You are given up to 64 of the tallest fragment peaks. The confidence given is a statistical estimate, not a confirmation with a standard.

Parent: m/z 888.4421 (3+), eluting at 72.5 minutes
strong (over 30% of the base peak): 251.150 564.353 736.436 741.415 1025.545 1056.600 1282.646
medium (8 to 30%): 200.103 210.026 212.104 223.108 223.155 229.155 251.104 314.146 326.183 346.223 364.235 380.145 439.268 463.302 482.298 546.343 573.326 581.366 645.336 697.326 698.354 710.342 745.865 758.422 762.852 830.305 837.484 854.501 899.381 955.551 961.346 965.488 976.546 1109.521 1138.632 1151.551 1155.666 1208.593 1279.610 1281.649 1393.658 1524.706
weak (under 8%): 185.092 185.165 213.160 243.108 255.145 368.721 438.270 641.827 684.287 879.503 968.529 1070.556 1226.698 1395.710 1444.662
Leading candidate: HLIVTPSGC(cam)GEQNMIGMTPTVIAVH at M+1, 0.90
Protein match: Complement C3 (C3, P01024); Protein's organism: Homo sapiens; Measured neutral mass: 2662.304 Da (M+1 peak); Order taken from the database: H1-L2, P6-C9, G10-E11, P19-V21, V24-H25
Ions assigned:
internal PS: 185.092
internal IV-CO: 185.165
internal IV: 213.160
a2+: 223.155
internal QN: 243.108
b2+: 251.150
y2+: 255.145
y3+: 326.183
b3-H2O+: 346.223
b3+: 364.235
y7++: 368.721
y4+: 439.268
b4+: 463.302
internal PTVIA: 482.298
b5-H2O+: 546.343
b5+: 564.353
internal PTVIAV: 581.366
b13++: 697.326
y7+: 736.436
b14++: 762.852
y8+: 837.484
b9+: 965.488
y9+: 968.529
y10+: 1025.545
y11+: 1138.632
b11+: 1151.551
b12+: 1279.610
b13+: 1393.658
b14+: 1524.706

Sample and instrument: The sample was prepared from Homo sapiens. Recorded for this sample: material: lung tissue; clinical group: lung adenocarcinoma tumor; method: nanoLC-MS/MS, Q Exactive Plus, data-dependent, label-free. Fragmentation used: HCD.